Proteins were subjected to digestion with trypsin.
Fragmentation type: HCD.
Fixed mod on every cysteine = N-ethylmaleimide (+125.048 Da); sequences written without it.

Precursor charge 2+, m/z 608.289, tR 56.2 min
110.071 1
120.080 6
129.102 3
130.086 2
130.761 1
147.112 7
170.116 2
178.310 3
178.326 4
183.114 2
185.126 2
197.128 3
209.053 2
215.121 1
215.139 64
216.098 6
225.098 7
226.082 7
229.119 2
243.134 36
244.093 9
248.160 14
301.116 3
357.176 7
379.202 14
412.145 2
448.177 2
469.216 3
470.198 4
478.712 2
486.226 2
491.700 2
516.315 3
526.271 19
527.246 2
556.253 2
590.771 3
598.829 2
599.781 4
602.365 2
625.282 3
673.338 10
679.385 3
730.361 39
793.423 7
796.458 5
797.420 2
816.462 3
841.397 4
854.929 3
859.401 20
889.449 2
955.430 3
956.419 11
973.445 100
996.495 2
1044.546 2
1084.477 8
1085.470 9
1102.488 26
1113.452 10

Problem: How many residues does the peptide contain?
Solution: It has 10 residues.

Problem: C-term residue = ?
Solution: K, lysine.

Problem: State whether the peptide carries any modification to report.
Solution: Modifications to report: none.

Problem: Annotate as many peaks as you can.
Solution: y1 +K at 147.112 | y2 +T at 248.160 | y3 +M at 379.202 | y4 +F at 526.271 | y5 +F at 673.338 | y6 +G at 730.361 | y7 +E at 859.401 | y8 +N at 973.445 | y9 +E at 1102.488 | b2 +LE at 243.134 | b3 +N at 357.176 | y1-18 at 129.102 | y1-17 at 130.086 | y7-18 at 841.397 | y8-18 at 955.430 | y8-17 at 956.419 | y8-17(2+) at 478.712 | y9-18 at 1084.477 | y9-17 at 1085.470 | a2 at 215.139 | precursor-17(2+) at 599.781 | int EN-28 at 216.098 | int EN-18 at 226.082 | int EN at 244.093 | int NEG at 301.116 | imm F at 120.080

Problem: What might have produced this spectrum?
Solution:
1. LENEGFFMTK	0.99

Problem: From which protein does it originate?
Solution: guanosine-diphosphatase (FGENESH: predicted gene_11.102, A0A0K3CMQ3, Rhodotorula toruloides), residues 166 to 175 (shared; other genes: 3).

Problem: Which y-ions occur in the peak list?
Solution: y1, y2, y3, y4, y5, y6, y7, y8 and y9.

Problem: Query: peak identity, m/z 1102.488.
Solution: The ion observed at m/z 1102.488 is y9. It represents the last 9 residues (ENEGFFMTK), charge 1+.